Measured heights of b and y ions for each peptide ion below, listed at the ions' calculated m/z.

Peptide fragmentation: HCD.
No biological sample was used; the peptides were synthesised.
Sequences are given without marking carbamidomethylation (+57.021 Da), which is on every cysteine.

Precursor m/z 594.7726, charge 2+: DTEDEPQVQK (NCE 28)
147.113:21% y1
217.082:39% b2
275.171:23% y2
300.179:7% y5++
346.124:9% b3
374.240:18% y3
461.151:16% b4
486.735:8% y8++
502.298:4% y4
537.259:5% y9++
590.194:11% b5
599.351:100% y5
728.394:21% y6
815.305:3% b7
843.421:61% y7
914.374:5% b8
972.463:46% y8
1042.432:4% b9

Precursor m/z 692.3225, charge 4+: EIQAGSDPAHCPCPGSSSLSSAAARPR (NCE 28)
175.119:1% y1
243.134:11% b2
272.172:1% y2
371.193:15% b3
408.228:1% y8++
442.230:4% b4
448.572:9% y14+++
508.286:2% y10++
534.267:4% y16+++
551.802:3% y11++
586.283:1% b6
587.610:2% y17+++
595.318:4% y12++
623.829:5% y13++
633.297:13% y18+++
656.976:1% y19+++
672.355:53% y14++
689.327:74% y20+++
727.669:15% y21+++
752.370:4% y15++
756.680:17% y22+++
775.687:93% y23+++
799.366:100% y24+++
800.897:37% y16++
815.448:2% y8
842.052:22% y25+++
880.912:19% y17++
949.441:4% y18++
1033.486:4% y20++

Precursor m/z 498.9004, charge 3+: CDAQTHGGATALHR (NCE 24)
175.119:7% y1
276.065:34% b2
299.177:7% y5++
312.178:6% y2
347.102:9% b3
357.137:11% b6++
385.648:5% b7++
391.717:5% y8++
414.159:5% b8++
425.262:9% y3
449.677:12% b9++
460.246:19% y9++
496.299:11% y4
500.201:6% b10++
510.770:32% y10++
574.800:14% y11++
597.347:15% y5
610.318:100% y12++
667.832:37% y13++
725.405:5% y7
782.427:19% y8

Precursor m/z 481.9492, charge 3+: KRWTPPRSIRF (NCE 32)
166.086:100% y1
285.203:10% b2
286.669:5% b4++
335.195:10% b5++
436.759:18% y7++
461.772:8% b7++
487.283:9% y8++
522.303:14% y4
561.830:7% b9++
572.330:16% b4
580.322:48% y9++
678.405:8% y5

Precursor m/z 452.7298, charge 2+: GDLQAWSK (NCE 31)
147.113:37% y1
173.056:19% b2
234.145:50% y2
286.140:12% b3
310.164:4% y5++
366.706:16% y6++
414.198:3% b4
420.224:33% y3
485.235:2% b5
491.261:100% y4
619.320:63% y5
732.404:33% y6

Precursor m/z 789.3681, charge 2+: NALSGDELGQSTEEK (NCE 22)
147.113:4% y1
186.087:24% b2
276.155:6% y2
299.171:50% b3
386.203:19% b4
405.198:6% y3
443.225:2% b5
506.246:7% y4
558.252:6% b6
593.278:18% y5
596.770:1% y11++
640.286:5% y12++
687.294:9% b7
696.828:55% y13++
721.336:7% y6
732.347:6% y14++
778.358:44% y7
800.378:13% b8
857.400:2% b9
891.442:18% y8
985.458:7% b10
1020.484:11% y9
1072.491:3% b11
1135.511:10% y10
1173.538:2% b12
1192.533:44% y11
1279.565:100% y12
1302.581:3% b13
1392.649:16% y13
1431.623:3% b14

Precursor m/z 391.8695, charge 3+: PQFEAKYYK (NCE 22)
147.113:12% y1
226.119:27% b2
237.123:3% y3++
301.171:6% y4++
310.176:7% y2
336.689:100% y5++
351.184:2% b6++
373.187:10% b3
401.211:2% y6++
432.716:6% b7++
473.239:22% y3
474.745:29% y7++
502.230:22% b4
514.248:4% b8++
538.774:15% y8++
573.267:4% b5
601.334:4% y4
672.372:4% y5
701.362:2% b6
801.414:2% y6
864.425:1% b7
948.483:1% y7

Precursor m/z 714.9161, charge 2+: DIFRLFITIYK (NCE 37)
147.113:93% y1
229.118:10% b2
310.176:100% y2
423.260:9% y3
532.288:10% b4
792.440:35% b6
905.524:32% b7
1006.572:77% b8
1119.656:30% b9